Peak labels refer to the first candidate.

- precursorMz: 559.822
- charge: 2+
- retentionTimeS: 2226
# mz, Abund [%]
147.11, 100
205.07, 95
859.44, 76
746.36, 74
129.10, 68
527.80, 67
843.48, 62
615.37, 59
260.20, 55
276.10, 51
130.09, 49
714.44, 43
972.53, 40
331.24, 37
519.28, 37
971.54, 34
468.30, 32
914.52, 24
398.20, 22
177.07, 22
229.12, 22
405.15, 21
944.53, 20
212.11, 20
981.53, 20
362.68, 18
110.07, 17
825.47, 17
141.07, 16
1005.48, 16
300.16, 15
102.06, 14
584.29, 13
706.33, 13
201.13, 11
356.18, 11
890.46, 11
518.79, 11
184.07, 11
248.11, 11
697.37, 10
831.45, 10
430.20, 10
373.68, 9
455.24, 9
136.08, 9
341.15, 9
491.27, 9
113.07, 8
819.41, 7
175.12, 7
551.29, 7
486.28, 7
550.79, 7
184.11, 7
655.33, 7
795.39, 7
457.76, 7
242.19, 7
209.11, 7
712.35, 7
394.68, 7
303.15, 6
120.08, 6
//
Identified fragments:
147.11	y1 +K
260.20	y2 +I
746.36	b8
859.44	b9 +L
972.53	b10 +I
129.10	y1-H2O
130.09	y1-NH3
242.19	y2-H2O
831.45	a9
944.53	a10
300.16	DLA internal
120.08	immonium F
Likeliest peptide: GFANGDLALIK (55%); alternatively DIALDMLSLK (20%); alternatively something unlisted (25%)
More than one peptide fits the precursor and some of the fragments.
Neutral mass: 1117.629 Da
Another precursor seems to contribute: M[Oxidation]GAEVFHALK (2+), giving b2 205.07, b3 276.10, y3 331.24, b4 405.15, y4 468.30, y5 615.37, y6 714.44, y7 843.48, y8 914.52, y9 971.54

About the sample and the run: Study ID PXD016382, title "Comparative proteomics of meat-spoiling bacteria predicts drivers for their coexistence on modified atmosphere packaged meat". Sample details: material: bacterial cells; medium: meat simulation medium; time: exponential growth phase. Peptides were generated by digestion with trypsin. Setup: Q Exactive HF-X, HCD.